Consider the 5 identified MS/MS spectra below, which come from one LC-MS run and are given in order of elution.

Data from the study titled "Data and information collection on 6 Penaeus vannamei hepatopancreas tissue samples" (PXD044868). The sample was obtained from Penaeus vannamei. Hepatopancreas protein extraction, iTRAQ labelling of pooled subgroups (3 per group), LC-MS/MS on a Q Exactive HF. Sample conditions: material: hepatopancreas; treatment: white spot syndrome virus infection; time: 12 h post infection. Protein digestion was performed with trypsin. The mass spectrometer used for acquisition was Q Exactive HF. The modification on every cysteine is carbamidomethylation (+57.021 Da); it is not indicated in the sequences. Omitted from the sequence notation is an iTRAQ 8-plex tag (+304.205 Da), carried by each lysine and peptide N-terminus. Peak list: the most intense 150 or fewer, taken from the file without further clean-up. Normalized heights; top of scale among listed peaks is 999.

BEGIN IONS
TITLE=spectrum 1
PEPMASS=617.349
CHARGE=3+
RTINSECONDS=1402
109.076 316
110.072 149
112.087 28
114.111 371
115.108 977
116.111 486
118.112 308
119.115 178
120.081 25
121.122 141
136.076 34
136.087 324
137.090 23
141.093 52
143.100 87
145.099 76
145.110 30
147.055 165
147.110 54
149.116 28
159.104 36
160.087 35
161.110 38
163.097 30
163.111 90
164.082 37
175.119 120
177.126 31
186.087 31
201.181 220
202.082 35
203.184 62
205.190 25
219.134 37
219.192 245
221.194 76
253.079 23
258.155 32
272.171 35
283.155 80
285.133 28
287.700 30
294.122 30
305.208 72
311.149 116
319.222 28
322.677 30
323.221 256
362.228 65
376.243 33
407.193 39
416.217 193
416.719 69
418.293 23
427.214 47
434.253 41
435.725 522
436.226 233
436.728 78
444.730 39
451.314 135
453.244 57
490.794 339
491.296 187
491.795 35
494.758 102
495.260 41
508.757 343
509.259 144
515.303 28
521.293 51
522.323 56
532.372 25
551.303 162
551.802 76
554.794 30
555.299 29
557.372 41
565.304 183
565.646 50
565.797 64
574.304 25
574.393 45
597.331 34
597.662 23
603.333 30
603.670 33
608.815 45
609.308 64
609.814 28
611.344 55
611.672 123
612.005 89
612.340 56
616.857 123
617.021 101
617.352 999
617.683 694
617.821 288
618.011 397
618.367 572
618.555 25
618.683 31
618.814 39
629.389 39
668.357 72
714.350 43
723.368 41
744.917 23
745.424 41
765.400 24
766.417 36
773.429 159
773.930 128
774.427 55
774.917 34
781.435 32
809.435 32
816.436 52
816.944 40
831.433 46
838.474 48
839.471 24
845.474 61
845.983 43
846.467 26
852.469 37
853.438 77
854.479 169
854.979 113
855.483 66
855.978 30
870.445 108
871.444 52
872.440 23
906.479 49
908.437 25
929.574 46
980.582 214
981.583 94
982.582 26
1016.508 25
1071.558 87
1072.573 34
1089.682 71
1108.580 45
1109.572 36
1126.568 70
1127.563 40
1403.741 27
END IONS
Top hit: LRPPPDPEESRPR
P(correct): 0.90
Monoisotopic mass: 1849.0113 Da
Bonds covered: 7 of 12
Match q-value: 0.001
Source protein: Uncharacterized protein (C7M84_022836, A0A3R7Q232)
Observed mass: 1849.025 Da
Peaks accounted for:
m/z 112.087: imm R-NH3
m/z 114.111: tag reporter
m/z 115.108: tag reporter
m/z 116.111: tag reporter
m/z 118.112: tag reporter
m/z 119.115: tag reporter
m/z 121.122: tag reporter
m/z 175.119: y1+
m/z 258.155: y4++
m/z 272.171: y2+
m/z 287.700: b2++
m/z 322.677: y5++
m/z 376.243: b4-NH3++
m/z 407.193: internal-PPPD
m/z 418.293: b1+
m/z 427.214: y7-NH3++
m/z 435.725: y7++
m/z 436.226: y7++ 13C
m/z 436.728: y7++ 13C2
m/z 490.794: b6++
m/z 491.296: b6++ 13C
m/z 491.795: b6++ 13C2
m/z 515.303: y4+
m/z 557.372: b2-NH3+
m/z 574.393: b2+
m/z 611.344: parent-H2O+++
m/z 611.672: parent-NH3+++
m/z 612.005: parent-NH3+++ 13C
m/z 612.340: parent-NH3+++ 13C2
m/z 668.357: b9++
m/z 870.445: y7+
m/z 871.444: y7+ 13C
m/z 872.440: y7+ 13C2
m/z 980.582: b6+
m/z 981.583: b6+ 13C
m/z 982.582: b6+ 13C2

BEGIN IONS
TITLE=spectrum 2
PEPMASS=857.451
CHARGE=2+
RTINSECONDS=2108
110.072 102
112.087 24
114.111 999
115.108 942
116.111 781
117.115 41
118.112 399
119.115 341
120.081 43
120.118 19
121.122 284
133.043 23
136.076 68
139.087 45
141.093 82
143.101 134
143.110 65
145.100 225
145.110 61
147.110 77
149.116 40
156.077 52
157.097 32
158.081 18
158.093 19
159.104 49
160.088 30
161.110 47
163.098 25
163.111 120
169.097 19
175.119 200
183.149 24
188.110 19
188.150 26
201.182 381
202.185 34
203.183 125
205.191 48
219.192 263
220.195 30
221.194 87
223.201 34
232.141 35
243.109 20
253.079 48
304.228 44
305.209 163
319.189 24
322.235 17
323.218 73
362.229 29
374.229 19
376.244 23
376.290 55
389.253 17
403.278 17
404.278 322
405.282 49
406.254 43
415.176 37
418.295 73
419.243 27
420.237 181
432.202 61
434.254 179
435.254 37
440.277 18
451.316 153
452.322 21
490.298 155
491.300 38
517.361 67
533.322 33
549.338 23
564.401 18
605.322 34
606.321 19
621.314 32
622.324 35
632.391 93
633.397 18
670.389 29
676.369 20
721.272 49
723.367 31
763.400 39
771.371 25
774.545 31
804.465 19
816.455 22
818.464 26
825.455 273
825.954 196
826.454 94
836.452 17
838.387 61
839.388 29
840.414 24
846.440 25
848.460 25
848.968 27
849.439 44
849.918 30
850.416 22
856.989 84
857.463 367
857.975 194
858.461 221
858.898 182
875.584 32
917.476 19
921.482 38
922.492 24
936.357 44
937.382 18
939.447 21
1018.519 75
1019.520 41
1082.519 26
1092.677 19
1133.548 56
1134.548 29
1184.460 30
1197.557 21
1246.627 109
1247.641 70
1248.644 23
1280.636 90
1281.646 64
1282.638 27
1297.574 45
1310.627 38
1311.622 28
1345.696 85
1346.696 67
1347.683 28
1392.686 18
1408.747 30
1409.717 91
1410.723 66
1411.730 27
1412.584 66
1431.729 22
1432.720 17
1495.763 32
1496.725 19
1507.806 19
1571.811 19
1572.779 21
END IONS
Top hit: VIDTAM(ox)SADTTIR
P(correct): 0.99
Monoisotopic mass: 1712.8922 Da
Bonds covered: 10 of 12
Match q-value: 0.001
Observed mass: 1712.887 Da
Peaks accounted for:
m/z 112.087: imm R-NH3
m/z 114.111: tag reporter
m/z 115.108: tag reporter
m/z 116.111: tag reporter
m/z 117.115: tag reporter
m/z 118.112: tag reporter
m/z 119.115: tag reporter
m/z 120.118: tag reporter
m/z 121.122: tag reporter
m/z 158.093: y1-NH3+
m/z 175.119: y1+
m/z 376.290: a1+
m/z 389.253: y3+
m/z 404.278: b1+
m/z 405.282: b1+ 13C
m/z 490.298: y4+
m/z 491.300: y4+ 13C
m/z 517.361: b2+
m/z 605.322: y5+
m/z 606.321: y5+ 13C
m/z 632.391: b3+
m/z 633.397: b3+ 13C
m/z 676.369: y6+
m/z 763.400: y7+
m/z 804.465: b5+
m/z 825.455: parent-CH4SO++
m/z 825.954: parent-CH4SO++ 13C
m/z 826.454: parent-CH4SO++ 13C2
m/z 848.460: parent-H2O++
m/z 848.968: parent-H2O++ 13C
m/z 1018.519: y10-CH4SO+
m/z 1019.520: y10-CH4SO+ 13C
m/z 1082.519: y10+
m/z 1133.548: y11-CH4SO+
m/z 1134.548: y11-CH4SO+ 13C
m/z 1197.557: y11+
m/z 1246.627: y12-CH4SO+
m/z 1247.641: y12-CH4SO+ 13C
m/z 1248.644: y12-CH4SO+ 13C2
m/z 1310.627: y12+
m/z 1311.622: y12+ 13C

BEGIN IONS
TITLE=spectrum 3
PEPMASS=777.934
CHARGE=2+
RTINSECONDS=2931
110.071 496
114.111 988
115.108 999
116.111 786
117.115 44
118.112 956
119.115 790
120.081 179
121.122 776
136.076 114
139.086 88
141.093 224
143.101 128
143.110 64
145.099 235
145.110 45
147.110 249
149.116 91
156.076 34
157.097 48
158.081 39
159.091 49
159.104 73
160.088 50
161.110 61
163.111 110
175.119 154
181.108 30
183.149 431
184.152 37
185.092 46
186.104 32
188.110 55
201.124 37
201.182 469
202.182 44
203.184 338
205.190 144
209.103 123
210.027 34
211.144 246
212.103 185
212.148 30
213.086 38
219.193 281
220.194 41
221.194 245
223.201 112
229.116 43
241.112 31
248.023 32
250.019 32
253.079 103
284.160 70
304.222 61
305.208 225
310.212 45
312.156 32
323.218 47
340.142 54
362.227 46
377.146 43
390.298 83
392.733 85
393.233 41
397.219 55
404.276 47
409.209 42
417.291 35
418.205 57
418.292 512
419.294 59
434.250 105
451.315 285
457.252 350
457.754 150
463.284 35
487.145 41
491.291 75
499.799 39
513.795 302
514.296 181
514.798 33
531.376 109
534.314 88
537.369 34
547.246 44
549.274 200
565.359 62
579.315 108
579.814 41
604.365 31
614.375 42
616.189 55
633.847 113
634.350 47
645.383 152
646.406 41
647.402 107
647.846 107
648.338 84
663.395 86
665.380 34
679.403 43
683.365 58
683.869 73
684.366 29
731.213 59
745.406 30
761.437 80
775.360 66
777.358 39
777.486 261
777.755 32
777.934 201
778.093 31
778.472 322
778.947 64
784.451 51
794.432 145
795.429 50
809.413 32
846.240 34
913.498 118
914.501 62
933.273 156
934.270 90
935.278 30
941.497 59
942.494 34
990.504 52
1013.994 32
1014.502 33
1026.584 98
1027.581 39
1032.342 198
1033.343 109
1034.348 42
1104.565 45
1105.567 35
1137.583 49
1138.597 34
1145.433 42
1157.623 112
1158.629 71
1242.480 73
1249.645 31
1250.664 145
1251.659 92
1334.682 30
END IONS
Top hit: LFNDFYK
P(correct): 0.90
Monoisotopic mass: 1553.8703 Da
Bonds covered: 6 of 6
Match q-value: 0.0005
Source protein: lysozyme (C7M84_018412, A0A3R7Q3Q0)
Observed mass: 1553.853 Da
Peaks accounted for:
m/z 114.111: tag reporter
m/z 115.108: tag reporter
m/z 116.111: tag reporter
m/z 117.115: tag reporter
m/z 118.112: tag reporter
m/z 119.115: tag reporter
m/z 121.122: tag reporter
m/z 136.076: imm Y
m/z 305.208: intact tag
m/z 390.298: a1+
m/z 418.292: b1+
m/z 419.294: b1+ 13C
m/z 451.315: y1+
m/z 537.369: a2+
m/z 565.359: b2+
m/z 614.375: y2+
m/z 679.403: b3+
m/z 761.437: y3+
m/z 777.934: parent++
m/z 794.432: b4+
m/z 795.429: b4+ 13C
m/z 913.498: a5+
m/z 914.501: a5+ 13C
m/z 941.497: b5+
m/z 942.494: b5+ 13C
m/z 990.504: y5+
m/z 1104.565: b6+
m/z 1105.567: b6+ 13C
m/z 1137.583: y6+

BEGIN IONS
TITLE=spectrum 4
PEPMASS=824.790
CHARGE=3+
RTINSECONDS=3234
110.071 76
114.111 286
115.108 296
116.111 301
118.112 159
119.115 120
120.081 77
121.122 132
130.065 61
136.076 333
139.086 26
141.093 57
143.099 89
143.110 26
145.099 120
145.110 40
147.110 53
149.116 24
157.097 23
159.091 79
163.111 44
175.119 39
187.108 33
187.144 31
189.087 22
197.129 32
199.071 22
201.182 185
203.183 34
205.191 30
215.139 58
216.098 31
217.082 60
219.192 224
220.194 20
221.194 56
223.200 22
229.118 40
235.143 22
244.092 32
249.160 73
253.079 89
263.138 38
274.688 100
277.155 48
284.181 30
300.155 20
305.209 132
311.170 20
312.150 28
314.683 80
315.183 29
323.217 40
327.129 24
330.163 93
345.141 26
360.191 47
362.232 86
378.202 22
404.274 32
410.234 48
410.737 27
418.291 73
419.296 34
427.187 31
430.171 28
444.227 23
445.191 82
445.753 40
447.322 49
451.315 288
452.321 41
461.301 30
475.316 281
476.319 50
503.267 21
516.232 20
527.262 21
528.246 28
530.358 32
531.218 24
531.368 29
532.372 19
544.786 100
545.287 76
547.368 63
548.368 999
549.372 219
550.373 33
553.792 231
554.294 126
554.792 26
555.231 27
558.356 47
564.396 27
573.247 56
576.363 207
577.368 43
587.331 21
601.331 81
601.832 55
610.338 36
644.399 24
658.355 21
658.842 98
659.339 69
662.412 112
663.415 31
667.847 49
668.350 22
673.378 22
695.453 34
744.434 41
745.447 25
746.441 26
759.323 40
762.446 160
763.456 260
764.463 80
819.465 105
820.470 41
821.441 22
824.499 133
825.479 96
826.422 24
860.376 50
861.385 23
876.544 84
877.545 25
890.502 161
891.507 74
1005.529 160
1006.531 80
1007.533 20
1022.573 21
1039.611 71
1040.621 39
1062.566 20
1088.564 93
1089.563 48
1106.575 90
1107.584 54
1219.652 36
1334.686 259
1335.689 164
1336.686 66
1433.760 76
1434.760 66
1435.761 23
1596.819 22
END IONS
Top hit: GITWGADTLDVYLTNPK
P(correct): 0.99
Monoisotopic mass: 2471.3521 Da
Bonds covered: 16 of 16
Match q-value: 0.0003
Observed mass: 2471.348 Da
Peaks accounted for:
m/z 114.111: tag reporter
m/z 115.108: tag reporter
m/z 116.111: tag reporter
m/z 118.112: tag reporter
m/z 119.115: tag reporter
m/z 121.122: tag reporter
m/z 136.076: imm Y
m/z 159.091: imm W
m/z 187.144: internal-IT-CO
m/z 189.087: internal-DT-CO
m/z 197.129: internal-IT-H2O
m/z 199.071: internal-DT-H2O
m/z 215.139: internal-IT
m/z 216.098: internal-TN
m/z 217.082: internal-DT
m/z 229.118: internal-LD
m/z 235.143: internal-VY-CO
m/z 244.092: internal-GAD
m/z 249.160: internal-YL-CO
m/z 263.138: internal-VY
m/z 274.688: y2++
m/z 277.155: internal-YL
m/z 330.163: internal-DTL
m/z 345.141: internal-GADT
m/z 360.191: internal-YLT-H2O
m/z 362.232: b1+
m/z 378.202: internal-YLT
m/z 430.171: internal-WGAD
m/z 445.191: internal-DTLD
m/z 447.322: a2+
m/z 451.315: y1+
m/z 452.321: y1+ 13C
m/z 475.316: b2+
m/z 476.319: b2+ 13C
m/z 530.358: y2-H2O+
m/z 548.368: y2+
m/z 549.372: y2+ 13C
m/z 550.373: y2+ 13C2
m/z 558.356: b3-H2O+
m/z 576.363: b3+
m/z 577.368: b3+ 13C
m/z 644.399: y3-H2O+
m/z 662.412: y3+
m/z 663.415: y3+ 13C
m/z 744.434: b4-H2O+
m/z 745.447: y4-H2O+
m/z 746.441: y4-NH3+
m/z 762.446: b4+
m/z 763.456: y4+
m/z 764.463: y4+ 13C
m/z 819.465: b5+
m/z 820.470: b5+ 13C
m/z 876.544: y5+
m/z 877.545: y5+ 13C
m/z 890.502: b6+
m/z 891.507: b6+ 13C
m/z 1005.529: b7+
m/z 1006.531: b7+ 13C
m/z 1007.533: b7+ 13C2
m/z 1022.573: y6-NH3+
m/z 1039.611: y6+
m/z 1040.621: y6+ 13C
m/z 1088.564: b8-H2O+
m/z 1089.563: b8-H2O+ 13C
m/z 1106.575: b8+
m/z 1107.584: b8+ 13C
m/z 1219.652: b9+
m/z 1334.686: b10+
m/z 1335.689: b10+ 13C
m/z 1336.686: b10+ 13C2
m/z 1433.760: b11+
m/z 1434.760: b11+ 13C
m/z 1435.761: b11+ 13C2
m/z 1596.819: b12+

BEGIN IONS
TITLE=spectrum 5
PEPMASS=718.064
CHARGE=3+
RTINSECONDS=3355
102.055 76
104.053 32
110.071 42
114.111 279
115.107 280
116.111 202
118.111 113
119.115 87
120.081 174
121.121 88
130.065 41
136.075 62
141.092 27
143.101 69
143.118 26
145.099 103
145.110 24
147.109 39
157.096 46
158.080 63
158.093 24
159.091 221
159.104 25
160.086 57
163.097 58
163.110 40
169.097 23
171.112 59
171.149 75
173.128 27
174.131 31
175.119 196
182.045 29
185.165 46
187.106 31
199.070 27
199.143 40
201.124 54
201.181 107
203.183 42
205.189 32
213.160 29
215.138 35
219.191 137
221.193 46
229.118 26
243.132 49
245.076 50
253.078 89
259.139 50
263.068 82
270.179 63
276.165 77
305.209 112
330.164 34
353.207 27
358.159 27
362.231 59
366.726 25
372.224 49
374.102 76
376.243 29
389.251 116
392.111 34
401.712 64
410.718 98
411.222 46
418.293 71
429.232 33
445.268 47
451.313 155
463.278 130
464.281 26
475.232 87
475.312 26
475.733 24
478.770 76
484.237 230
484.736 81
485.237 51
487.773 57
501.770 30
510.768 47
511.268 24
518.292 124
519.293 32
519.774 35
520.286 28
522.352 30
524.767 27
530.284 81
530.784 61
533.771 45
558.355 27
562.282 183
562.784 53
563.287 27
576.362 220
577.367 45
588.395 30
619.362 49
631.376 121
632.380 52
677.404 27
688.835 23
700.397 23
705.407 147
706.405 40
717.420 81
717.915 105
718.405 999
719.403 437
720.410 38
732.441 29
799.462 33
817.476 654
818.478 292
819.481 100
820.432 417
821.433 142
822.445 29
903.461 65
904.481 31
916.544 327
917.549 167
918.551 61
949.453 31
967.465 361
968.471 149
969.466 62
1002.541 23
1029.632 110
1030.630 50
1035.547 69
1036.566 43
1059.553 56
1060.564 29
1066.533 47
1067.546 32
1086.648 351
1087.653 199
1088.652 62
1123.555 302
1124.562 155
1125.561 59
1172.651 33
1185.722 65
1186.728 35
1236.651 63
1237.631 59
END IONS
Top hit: GTLEDM(ox)VGLVVSLELTR
P(correct): 0.99
Monoisotopic mass: 2151.1764 Da
Bonds covered: 15 of 16
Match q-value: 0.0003
Source protein: Uncharacterized protein (C7M84_001777, A0A3R7PQK0)
Observed mass: 2151.170 Da
Peaks accounted for:
m/z 102.055: imm E
m/z 104.053: imm M
m/z 114.111: tag reporter
m/z 115.107: tag reporter
m/z 116.111: tag reporter
m/z 118.111: tag reporter
m/z 119.115: tag reporter
m/z 121.121: tag reporter
m/z 143.118: internal-GL-CO
m/z 157.096: internal-VG
m/z 158.093: y1-NH3+
m/z 169.097: internal-VS-H2O
m/z 171.112: internal-GL
m/z 171.149: internal-VV-CO
m/z 173.128: internal-SL-CO
m/z 175.119: y1+
m/z 185.165: internal-LV-CO
m/z 187.106: internal-VS
m/z 199.143: internal-VV
m/z 201.124: internal-SL
m/z 213.160: internal-LV
m/z 215.138: internal-TL
m/z 243.132: internal-LE
m/z 245.076: internal-ED
m/z 259.139: y2-NH3+
m/z 263.068: internal-DM(ox)
m/z 270.179: internal-VGL
m/z 276.165: y2+
m/z 330.164: internal-SLE
m/z 358.159: internal-LED
m/z 362.231: b1+
m/z 372.224: y3-NH3+
m/z 374.102: internal-EDM(ox)-H2O
m/z 389.251: y3+
m/z 392.111: internal-EDM(ox)
m/z 429.232: internal-VSLE
m/z 445.268: b2-H2O+
m/z 463.278: b2+
m/z 464.281: b2+ 13C
m/z 518.292: y4+
m/z 519.293: y4+ 13C
m/z 558.355: b3-H2O+
m/z 576.362: b3+
m/z 577.367: b3+ 13C
m/z 631.376: y5+
m/z 632.380: y5+ 13C
m/z 700.397: y6-H2O+
m/z 705.407: b4+
m/z 706.405: b4+ 13C
m/z 799.462: y7-H2O+
m/z 817.476: y7+
m/z 818.478: y7+ 13C
m/z 819.481: y7+ 13C2
m/z 820.432: b5+
m/z 821.433: b5+ 13C
m/z 916.544: y8+
m/z 917.549: y8+ 13C
m/z 918.551: y8+ 13C2
m/z 949.453: b6-H2O+
m/z 967.465: b6+
m/z 968.471: b6+ 13C
m/z 969.466: b6+ 13C2
m/z 1002.541: b7-CH4SO+
m/z 1029.632: y9+
m/z 1030.630: y9+ 13C
m/z 1059.553: b8-CH4SO+
m/z 1060.564: b8-CH4SO+ 13C
m/z 1066.533: b7+
m/z 1086.648: y10+
m/z 1087.653: y10+ 13C
m/z 1088.652: y10+ 13C2
m/z 1123.555: b8+
m/z 1124.562: b8+ 13C
m/z 1125.561: b8+ 13C2
m/z 1172.651: b9-CH4SO+
m/z 1185.722: y11+
m/z 1186.728: y11+ 13C
m/z 1236.651: b9+